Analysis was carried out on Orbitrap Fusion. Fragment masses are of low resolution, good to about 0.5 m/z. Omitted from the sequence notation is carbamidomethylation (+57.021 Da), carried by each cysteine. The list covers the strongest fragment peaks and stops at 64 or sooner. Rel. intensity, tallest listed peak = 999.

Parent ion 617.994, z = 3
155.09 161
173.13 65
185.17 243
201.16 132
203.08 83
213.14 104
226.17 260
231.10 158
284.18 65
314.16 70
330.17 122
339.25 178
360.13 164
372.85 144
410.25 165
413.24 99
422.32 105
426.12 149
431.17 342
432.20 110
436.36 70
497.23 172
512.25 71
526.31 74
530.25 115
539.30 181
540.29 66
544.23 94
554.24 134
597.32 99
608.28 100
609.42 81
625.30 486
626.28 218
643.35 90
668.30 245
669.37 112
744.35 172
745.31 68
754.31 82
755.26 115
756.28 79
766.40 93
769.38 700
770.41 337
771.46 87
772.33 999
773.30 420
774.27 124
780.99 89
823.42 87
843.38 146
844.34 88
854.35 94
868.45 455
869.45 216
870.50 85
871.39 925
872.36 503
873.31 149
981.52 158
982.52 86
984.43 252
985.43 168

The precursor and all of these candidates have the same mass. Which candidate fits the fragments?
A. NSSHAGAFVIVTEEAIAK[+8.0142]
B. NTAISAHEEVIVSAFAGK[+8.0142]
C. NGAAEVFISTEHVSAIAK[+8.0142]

Answer: A

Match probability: 0.99
Ion assignments: 155.09 [y1], 226.17 [y2], 339.25 [y3], 410.25 [y4], 426.12 [b4], 436.36 [b9²⁺], 497.23 [b5], 526.31 [a6], 539.30 [y5], 540.29 [y5 isotope], 554.24 [b6], 625.30 [b7], 626.28 [b7 isotope], 668.30 [y6], 669.37 [y6 isotope], 744.35 [a8], 754.31 [b8-H2O], 755.26 [b8-NH3], 769.38 [y7], 770.41 [y7 isotope], 772.33 [b8], 773.30 [b8 isotope], 868.45 [y8], 871.39 [b9], 872.36 [b9 isotope], 981.52 [y9], 982.52 [y9 isotope], 984.43 [b10], 985.43 [b10 isotope]